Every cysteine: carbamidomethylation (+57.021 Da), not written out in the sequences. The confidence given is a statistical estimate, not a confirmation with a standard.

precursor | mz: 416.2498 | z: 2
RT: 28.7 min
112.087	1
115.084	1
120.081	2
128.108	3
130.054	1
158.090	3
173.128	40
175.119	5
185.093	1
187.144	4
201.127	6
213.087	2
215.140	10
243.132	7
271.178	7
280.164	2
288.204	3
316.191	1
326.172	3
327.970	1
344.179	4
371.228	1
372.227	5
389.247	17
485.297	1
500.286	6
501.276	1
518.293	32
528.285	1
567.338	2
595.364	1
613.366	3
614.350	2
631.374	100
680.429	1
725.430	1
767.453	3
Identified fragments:
175.119,y1
288.204,y2
389.247,y3
518.293,y4
631.374,y5
316.191,y5++
201.127,b2
158.090,y1-NH3
271.178,y2-NH3
372.227,y3-NH3
500.286,y4-H2O
501.276,y4-NH3
613.366,y5-H2O
614.350,y5-NH3
173.128,a2
187.144,TL-CO internal
215.140,TL internal
243.132,IE internal
326.172,IET-H2O internal
344.179,IET internal
112.087,Imm-R-NH3
Best hit: SIIETLR
Confidence in the match: 99%
Modifications: none
Theoretical neutral mass: 830.4862 Da
Mass error: -1.3 ppm
Matched intensity: 91%
Bonds covered: 5 of 6
Neutral mass: 830.485 Da

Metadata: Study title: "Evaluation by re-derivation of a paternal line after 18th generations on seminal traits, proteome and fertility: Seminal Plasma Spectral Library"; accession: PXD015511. Species: Oryctolagus cuniculus. The study asks whether 18 generations of selection for daily weight gain in a paternal rabbit line changed semen traits, the seminal plasma and sperm proteome, and fertility, by comparing two groups re-derived from vitrified embryos. These runs form a spectral library: a pool of seminal plasma from both groups, split into gel slices and run in data-dependent mode to support later SWATH quantification. Conditions of this sample: strain: paternal line R; material: seminal plasma; extract: 1D SDS-PAGE gel slices, in-gel trypsin digest. Proteins were subjected to digestion with trypsin. Measured on TripleTOF 5600.